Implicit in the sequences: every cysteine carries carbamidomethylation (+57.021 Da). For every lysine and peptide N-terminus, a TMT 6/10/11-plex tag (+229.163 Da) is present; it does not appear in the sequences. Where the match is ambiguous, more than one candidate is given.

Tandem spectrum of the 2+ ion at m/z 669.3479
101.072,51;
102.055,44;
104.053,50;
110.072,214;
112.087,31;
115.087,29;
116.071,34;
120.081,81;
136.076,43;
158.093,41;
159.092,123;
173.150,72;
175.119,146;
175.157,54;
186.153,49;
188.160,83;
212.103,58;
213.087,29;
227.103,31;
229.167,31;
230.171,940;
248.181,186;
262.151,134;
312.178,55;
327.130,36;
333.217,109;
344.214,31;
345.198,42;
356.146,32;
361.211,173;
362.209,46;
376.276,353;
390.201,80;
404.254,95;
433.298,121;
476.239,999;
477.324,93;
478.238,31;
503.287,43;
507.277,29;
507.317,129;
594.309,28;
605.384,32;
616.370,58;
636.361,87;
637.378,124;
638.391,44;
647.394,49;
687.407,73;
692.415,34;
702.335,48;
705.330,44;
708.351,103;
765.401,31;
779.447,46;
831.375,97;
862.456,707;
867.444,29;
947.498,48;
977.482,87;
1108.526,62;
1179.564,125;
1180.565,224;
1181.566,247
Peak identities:
* 376.276 = y1
* 507.317 = y2
* 636.361 = y3
* 765.401 = y4
* 862.456 = y5
* 977.482 = y6
* 361.211 = b1
* 476.239 = b2
* 702.335 = b4
* 831.375 = b5
* 333.217 = a1
* 356.146 = int PEE
* 102.055 = E immonium
* 104.053 = M immonium
* 230.171 = intact tag
Proposed sequence: MDPEEMK
ID confidence: 0.99
Other possibilities: none
Modifications: only the fixed ones
Chemical formula: C51[13C]8H98N10[15N]2O18S2
Theoretical neutral mass: 1336.6773 Da
Mass error: +3.0 ppm
Share of listed intensity explained: 52%
From protein: Translocase of outer mitochondrial membrane 5 homolog (yeast) (TOMM5, A0A669EVC4)
Protein positions: 11-17

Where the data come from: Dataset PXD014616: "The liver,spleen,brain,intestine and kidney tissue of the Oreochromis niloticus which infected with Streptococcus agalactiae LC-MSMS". The sample was obtained from Oreochromis niloticus niloticus. Digest: trypsin. Run on Q Exactive, fragmented with HCD.